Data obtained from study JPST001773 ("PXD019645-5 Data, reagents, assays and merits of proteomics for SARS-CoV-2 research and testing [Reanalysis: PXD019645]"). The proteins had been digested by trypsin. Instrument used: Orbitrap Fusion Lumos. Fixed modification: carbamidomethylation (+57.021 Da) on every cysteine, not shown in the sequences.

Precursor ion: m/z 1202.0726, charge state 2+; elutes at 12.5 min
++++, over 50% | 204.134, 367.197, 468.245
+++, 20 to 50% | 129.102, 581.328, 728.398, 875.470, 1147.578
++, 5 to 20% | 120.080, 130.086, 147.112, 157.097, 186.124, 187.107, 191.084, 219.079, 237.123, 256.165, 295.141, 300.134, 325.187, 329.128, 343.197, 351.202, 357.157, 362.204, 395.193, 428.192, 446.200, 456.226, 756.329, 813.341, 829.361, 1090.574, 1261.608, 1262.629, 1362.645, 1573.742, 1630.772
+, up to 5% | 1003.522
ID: GVVSMANNGPNTNGSQFFITYGK, 99%
Molecular formula: C105H159N29O34S
Calculated mass: 2402.1325 Da
Bond coverage: 14 of 22
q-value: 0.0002
Fragment annotation: 468.245 (y4) | 204.134 (y2) | 367.197 (y3) | 728.398 (y6) | 581.328 (y5) | 875.470 (y7) | 129.102 (a2) | 1147.578 (y10) | 343.197 (b4) | 325.187 (b4-H2O) | 147.112 (y1) | 1630.772 (y15) | 187.107 (y2-NH3) | 186.124 (y2-H2O) | 256.165 (b3) | 157.097 (b2) | 120.080 (immonium F) | 756.329 (b8-NH3) | 219.079 (int SM) | 1261.608 (y11) | 362.204 (int FIT) | 130.086 (y1-NH3) | 456.226 (b5-H2O) | 191.084 (int SM-CO) | 1003.522 (y8)